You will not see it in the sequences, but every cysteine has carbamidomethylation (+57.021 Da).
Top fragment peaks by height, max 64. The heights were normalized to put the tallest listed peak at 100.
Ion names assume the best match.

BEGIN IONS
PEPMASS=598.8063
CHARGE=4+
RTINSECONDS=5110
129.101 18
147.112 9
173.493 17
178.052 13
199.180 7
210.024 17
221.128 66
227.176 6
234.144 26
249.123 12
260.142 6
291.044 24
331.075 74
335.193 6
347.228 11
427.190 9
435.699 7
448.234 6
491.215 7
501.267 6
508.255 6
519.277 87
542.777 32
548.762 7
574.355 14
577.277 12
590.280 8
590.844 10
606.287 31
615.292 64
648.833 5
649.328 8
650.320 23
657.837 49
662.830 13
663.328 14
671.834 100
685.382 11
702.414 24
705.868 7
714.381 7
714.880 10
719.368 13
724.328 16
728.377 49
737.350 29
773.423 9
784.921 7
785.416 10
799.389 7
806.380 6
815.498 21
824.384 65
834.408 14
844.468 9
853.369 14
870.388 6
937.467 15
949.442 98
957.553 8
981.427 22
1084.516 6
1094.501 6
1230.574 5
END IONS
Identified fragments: {"129.101": "y1-H2O+", "147.112": "y1+", "199.180": "internal IL-CO", "227.176": "internal IL", "234.144": "y2+", "260.142": "y5++", "335.193": "y3+", "501.267": "y5-H2O+", "519.277": "y5+", "606.287": "b12-H2O++", "615.292": "b12++", "650.320": "y6+", "662.830": "b13-H2O++", "663.328": "b13-H2O++ iso1", "671.834": "b13++", "719.368": "b14-H2O++", "728.377": "b14++", "737.350": "y7+", "784.921": "b15++", "785.416": "b15++ iso1", "806.380": "y8-H2O+", "824.384": "y8+", "937.467": "y9+"}
Putative peptide: KTDLSSHSQTSGILLSSMPSTSK [90%]
Mods: none
Molecular formula: C99H170N28O38S
Calculated monoisotopic mass: 2391.1952 Da
Mass error: +0.4 ppm
Matched intensity: 46%
Bonds covered: 10 of 22
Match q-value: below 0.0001
From protein: Adhesion G protein-coupled receptor E1 (Adgre1, Q61549)
Protein positions: 907-929
Likely interfering peptide: LGHAETDEQLQNIISK/3 at m/z 599.31, with y3+ 347.228, b5+ 508.255, y5+ 574.355, y6+ 702.414, b7+ 724.328, y7+ 815.498, b8+ 853.369, b9+ 981.427

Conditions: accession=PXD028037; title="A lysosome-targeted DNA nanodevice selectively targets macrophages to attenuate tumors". Source organism: Mus musculus. Digested with trypsin. Acquisition: HCD on Orbitrap Fusion Lumos.